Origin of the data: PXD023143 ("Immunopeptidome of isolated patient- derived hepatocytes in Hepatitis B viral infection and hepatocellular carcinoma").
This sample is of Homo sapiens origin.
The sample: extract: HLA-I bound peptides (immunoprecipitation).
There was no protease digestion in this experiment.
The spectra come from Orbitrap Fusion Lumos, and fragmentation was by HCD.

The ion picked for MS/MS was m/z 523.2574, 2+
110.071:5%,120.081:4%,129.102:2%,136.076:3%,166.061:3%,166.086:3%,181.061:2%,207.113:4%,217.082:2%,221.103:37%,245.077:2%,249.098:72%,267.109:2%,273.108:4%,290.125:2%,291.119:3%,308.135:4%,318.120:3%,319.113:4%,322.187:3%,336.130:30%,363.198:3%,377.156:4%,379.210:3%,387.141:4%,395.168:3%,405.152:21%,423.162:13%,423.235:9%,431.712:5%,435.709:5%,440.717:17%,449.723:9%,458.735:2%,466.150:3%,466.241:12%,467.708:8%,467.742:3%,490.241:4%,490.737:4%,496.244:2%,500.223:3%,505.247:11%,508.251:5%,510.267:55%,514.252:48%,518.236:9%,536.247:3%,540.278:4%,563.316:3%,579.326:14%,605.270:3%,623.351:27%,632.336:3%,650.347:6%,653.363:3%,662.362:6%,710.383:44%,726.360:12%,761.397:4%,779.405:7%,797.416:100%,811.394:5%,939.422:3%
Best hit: [Gln->pyro-Glu]-QHSSLSTRF
Confidence: 0.99
Also possible: -
Modified residues: cyclisation to pyroglutamate on the N-terminus | Calculated monoisotopic mass: 1044.4989 Da | Precursor error: +1.3 ppm | Bond coverage: 8 of 8 | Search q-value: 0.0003 | Organism: Homo sapiens | Precursor neutral mass: 1044.500 Da | Order not fixed by the main ion series: none
Matched peaks: imm(H) (110.071), imm(F) (120.081), y1 (166.086), a2 (221.103), b2 (249.098), a3 (308.135), b3-H2O (318.120), y2 (322.187), b3 (336.130), a4 (395.168), b4-H2O (405.152), b4 (423.162), y3 (423.235), b8-H2O²⁺ (431.712), b8²⁺ (440.717), y8-H2O²⁺ (458.735), y8²⁺ (467.742), a5 (508.251), y4 (510.267), precursor-H2O²⁺ (514.252), b5-H2O (518.236), b5 (536.247), b6-H2O (605.270), y5 (623.351), y6 (710.383), y7-H2O (779.405), y7 (797.416)